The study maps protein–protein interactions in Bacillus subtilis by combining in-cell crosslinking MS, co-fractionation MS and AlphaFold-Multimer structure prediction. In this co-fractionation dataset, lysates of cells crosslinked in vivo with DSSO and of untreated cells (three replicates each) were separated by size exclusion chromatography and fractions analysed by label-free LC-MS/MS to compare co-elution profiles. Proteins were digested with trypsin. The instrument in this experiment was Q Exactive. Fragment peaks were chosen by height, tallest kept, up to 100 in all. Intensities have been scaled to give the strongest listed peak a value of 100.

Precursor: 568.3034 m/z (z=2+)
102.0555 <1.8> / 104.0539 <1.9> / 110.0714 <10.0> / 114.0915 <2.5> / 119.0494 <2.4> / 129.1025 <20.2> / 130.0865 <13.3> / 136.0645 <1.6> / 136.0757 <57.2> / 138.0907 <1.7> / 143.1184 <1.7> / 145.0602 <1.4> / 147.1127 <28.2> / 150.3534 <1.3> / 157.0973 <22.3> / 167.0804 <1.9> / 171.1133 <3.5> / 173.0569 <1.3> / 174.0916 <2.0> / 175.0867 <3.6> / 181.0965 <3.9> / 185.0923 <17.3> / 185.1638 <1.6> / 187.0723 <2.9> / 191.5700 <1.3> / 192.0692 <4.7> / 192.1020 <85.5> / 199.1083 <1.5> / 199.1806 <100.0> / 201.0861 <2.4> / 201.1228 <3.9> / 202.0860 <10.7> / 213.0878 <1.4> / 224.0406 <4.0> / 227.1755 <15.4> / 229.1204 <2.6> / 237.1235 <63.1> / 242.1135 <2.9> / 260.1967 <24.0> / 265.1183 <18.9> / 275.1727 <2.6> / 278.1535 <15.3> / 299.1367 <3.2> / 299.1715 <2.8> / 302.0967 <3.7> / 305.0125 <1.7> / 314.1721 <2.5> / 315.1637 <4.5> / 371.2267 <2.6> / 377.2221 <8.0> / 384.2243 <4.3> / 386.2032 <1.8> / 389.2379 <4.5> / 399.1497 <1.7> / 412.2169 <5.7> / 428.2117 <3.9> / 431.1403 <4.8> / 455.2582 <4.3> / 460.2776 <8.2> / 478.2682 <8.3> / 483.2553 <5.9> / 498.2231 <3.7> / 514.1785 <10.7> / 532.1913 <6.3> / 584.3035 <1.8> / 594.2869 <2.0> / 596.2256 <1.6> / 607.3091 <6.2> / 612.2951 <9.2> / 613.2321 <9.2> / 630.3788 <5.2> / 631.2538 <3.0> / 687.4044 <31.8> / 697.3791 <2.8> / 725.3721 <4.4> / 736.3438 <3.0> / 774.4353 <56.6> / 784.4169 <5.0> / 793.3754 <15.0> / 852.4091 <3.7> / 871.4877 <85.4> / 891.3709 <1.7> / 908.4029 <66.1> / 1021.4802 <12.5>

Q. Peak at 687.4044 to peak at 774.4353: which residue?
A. Subtraction gives 87.0309, which matches the residue mass of serine (S) (87.0320).

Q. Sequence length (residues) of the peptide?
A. Residue count: 11.

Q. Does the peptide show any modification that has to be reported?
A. No.

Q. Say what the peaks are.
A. 147.1127: y1 | 260.1967: y2 | 389.2379: y3 | 460.2776: y4 | 630.3788: y6 | 687.4044: y7 | 774.4353: y8 | 871.4877: y9 | 265.1183: b2 | 129.1025: y1-H2O | 130.0865: y1-NH3 | 371.2267: y3-H2O | 237.1235: a2 | 143.1184: int GL-CO | 145.0602: int SG | 157.0973: int PS-CO | 167.0804: int PS-H2O | 171.1133: int GL | 181.0965: int TP-H2O | 185.0923: int PS | 199.1083: int TP | 201.0861: int AE | 242.1135: int PSG | 299.1367: int PSGG | 299.1715: int GGLA | 314.1721: int LAE | 315.1637: int SGGL | 412.2169: int PSGGL | 483.2553: int PSGGLA | 102.0555: E immonium | 136.0757: Y immonium

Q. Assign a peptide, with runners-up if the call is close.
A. YTPSGGLAELK
Probability correct: 99%

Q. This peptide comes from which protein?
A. Aspartate aminotransferase (aspB, P53001), residues 63 to 73.

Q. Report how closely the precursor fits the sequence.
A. The calculated m/z comes out at 568.3033, for an error of +0.1 ppm.

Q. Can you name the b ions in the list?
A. b2.

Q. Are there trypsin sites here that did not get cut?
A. The peptide contains none.